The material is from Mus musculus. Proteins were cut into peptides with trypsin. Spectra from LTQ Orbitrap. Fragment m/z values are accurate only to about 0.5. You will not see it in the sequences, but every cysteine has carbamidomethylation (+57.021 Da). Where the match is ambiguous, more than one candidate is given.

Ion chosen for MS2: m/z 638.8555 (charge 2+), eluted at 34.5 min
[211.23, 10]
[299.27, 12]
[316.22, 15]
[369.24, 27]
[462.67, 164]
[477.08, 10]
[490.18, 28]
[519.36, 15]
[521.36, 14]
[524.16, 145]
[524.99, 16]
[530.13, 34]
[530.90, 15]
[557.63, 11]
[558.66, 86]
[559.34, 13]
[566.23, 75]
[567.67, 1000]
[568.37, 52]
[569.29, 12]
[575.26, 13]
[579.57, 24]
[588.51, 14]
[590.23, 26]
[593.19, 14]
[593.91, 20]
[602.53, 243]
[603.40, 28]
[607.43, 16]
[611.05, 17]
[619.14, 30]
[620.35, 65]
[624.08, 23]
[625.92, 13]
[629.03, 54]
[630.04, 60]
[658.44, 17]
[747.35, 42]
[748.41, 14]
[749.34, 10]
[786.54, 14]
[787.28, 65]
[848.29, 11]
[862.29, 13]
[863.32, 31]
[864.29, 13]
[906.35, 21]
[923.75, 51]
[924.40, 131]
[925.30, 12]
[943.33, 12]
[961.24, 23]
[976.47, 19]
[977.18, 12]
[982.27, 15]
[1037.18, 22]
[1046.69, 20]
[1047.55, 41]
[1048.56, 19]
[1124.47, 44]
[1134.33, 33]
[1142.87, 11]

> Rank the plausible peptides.
AAPIHEQTLYK(+6)
Posterior probability: 99%

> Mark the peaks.
y4	530.13
y6	787.28
y7	924.40
y7^2	462.67
y9	1134.33
y9^2	567.67
b5	490.18
b6	619.14
b7	747.35
b9	961.24
b10	1124.47
y7-H2O	906.35
y9-H2O^2	558.66
b7 M+1	748.41
y7 M+1	925.30